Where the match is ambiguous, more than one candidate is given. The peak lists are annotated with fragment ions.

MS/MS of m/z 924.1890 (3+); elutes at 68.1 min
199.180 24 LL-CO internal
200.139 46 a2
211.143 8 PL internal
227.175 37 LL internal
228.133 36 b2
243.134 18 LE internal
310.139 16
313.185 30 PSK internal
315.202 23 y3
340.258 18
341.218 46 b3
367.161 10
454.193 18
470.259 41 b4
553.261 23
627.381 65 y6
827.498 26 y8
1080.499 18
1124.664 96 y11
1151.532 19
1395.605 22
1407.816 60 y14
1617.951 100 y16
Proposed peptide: NLLEISGPETVPLPSVPSISLPSKPAK [high, 90%]
Mods: none
Error: -2.8 ppm
Intensity explained: 82%
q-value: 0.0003
Source protein: CHMP4B protein (CHMP4B, Q08E32)
Protein's organism: Bos taurus

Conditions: The sample is from Bos taurus. Cells incubated 12 h in RPMI with 20% EV-depleted FCS; EV isolated from supernatant by ultracentrifugation, trypsin-digested; nanoLC-MS/MS on Q Exactive HF with Ultimate 3000; label-free quantification in Progenesis QI, Mascot search. Experimental condition: strain: TBL20 (BL20 infected with Theileria annulata Hissar); material: extracellular vesicles from culture supernatant; treatment: Theileria annulata infection; time: 12 hours conditioning; medium: RPMI with 20% EV-depleted fetal calf serum; extract: ultracentrifugation EV pellet, tryptic digest. Protein cleavage by trypsin.